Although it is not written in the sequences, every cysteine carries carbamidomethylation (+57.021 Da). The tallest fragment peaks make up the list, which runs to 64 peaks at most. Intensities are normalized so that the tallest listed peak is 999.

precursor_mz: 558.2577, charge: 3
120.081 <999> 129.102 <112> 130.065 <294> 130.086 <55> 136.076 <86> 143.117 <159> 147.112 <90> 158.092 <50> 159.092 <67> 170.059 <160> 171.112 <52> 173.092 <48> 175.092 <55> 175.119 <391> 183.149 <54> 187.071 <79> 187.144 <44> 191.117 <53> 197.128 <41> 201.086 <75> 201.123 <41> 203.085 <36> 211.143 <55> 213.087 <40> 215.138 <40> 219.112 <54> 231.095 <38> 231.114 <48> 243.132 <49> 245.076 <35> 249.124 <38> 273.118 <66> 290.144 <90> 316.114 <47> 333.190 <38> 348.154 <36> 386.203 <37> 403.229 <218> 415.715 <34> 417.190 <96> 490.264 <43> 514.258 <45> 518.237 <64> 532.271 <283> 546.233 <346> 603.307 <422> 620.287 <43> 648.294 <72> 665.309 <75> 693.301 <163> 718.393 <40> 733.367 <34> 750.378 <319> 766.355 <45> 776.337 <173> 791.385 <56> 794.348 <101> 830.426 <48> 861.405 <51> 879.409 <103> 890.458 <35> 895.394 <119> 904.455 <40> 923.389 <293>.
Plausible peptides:
#1 RMEEFTEFAELDR - 0.99
Matched intensity: 70%; Bond coverage: 10 of 12; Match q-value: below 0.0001; From protein: Dynein axonemal heavy chain 12 (Dnah12, Q3V0Q1); Protein positions: 622-634; Species: Mus musculus; Residues the ladder does not order: R1-E3
Peaks accounted for:
120.08 Imm-F
158.09 y1-NH3
173.09 int AE-CO
175.12 y1
191.12 int FA-CO
201.09 int AE
213.09 int TE-H2O
215.14 int EL-CO
219.11 int FA
231.10 int TE
231.11 int FT-H2O
243.13 int EL
249.12 int FT
273.12 y2-NH3
290.14 y2
348.15 int EFA
386.20 y3-NH3
403.23 y3
417.19 b3
514.26 y4-H2O
518.24 a4
532.27 y4
546.23 b4
603.31 y5
665.31 a5
693.30 b5
750.38 y6
766.36 a6
776.34 b6-H2O
794.35 b6
861.41 y7-H2O
895.39 a7
923.39 b7

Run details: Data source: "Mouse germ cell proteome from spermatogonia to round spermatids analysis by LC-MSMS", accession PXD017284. Taxon: Mus musculus. Conditions of this sample: material: male germ cells; time: round spermatids; fraction: fraction 1. Proteins were cut into peptides with trypsin. MS instrument: Q Exactive HF | fragmentation: HCD.